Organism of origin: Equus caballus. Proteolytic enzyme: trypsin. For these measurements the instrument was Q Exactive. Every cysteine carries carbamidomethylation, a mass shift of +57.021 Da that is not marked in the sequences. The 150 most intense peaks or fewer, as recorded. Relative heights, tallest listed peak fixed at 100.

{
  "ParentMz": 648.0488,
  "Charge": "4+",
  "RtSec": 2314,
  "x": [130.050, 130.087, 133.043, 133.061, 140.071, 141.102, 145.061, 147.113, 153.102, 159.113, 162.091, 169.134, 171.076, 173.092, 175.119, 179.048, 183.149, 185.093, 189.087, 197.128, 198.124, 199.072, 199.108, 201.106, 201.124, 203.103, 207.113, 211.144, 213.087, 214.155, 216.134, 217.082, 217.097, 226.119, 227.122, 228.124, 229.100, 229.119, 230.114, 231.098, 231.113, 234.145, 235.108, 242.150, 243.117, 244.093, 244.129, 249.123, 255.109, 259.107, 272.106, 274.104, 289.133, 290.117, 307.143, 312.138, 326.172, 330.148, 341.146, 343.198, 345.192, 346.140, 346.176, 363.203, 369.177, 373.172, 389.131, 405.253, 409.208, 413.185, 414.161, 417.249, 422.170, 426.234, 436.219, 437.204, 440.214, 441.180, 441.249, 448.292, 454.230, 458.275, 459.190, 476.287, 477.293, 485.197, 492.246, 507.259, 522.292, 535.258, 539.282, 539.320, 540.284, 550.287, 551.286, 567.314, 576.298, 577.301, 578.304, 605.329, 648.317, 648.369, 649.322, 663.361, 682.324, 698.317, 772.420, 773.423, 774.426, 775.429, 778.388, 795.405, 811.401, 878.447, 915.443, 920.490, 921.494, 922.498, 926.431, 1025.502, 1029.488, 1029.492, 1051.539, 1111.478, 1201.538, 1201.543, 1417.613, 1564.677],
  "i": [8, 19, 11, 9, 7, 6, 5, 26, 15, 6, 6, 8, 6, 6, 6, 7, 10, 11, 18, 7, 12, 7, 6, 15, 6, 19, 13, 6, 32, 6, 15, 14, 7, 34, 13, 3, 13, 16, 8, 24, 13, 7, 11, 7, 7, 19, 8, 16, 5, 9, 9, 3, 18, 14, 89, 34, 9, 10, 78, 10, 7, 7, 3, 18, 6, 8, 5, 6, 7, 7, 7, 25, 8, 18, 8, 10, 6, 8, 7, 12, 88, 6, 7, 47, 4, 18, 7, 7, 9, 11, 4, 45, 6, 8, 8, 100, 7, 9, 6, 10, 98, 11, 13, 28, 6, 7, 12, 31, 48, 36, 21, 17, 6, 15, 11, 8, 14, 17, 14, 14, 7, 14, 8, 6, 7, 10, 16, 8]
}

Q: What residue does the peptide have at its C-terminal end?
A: K (lysine).

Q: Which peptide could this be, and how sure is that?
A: LPDQLPMTEFSEGDNHDRTVCK
Confidence in the match: very high, 99%

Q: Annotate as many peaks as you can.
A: 130.087 y1-NH3, 133.043 Imm-C(cam), 147.113 y1, 183.149 a2, 211.144 b2, 274.104 internal SEG, 289.133 y2-H2O, 290.117 y2-NH3, 307.143 y2, 312.138 internal PMT-H2O, 326.172 b3, 330.148 internal PMT, 341.146 internal PDQ, 389.131 internal SEGD, 426.234 a4, 436.219 b4-H2O, 437.204 b4-NH3, 454.230 b4, 459.190 internal PMTE, 507.259 y4, 539.320 a5, 550.287 b5-NH3, 551.286 internal PDQLP, 567.314 b5, 663.361 y5, 682.324 internal PDQLPM, 778.388 y6, 795.405 b7, 878.447 b8-H2O, 915.443 y7, 1025.502 b9, 1029.488 y8, 1201.538 y10, 1417.613 y12, 1564.677 y13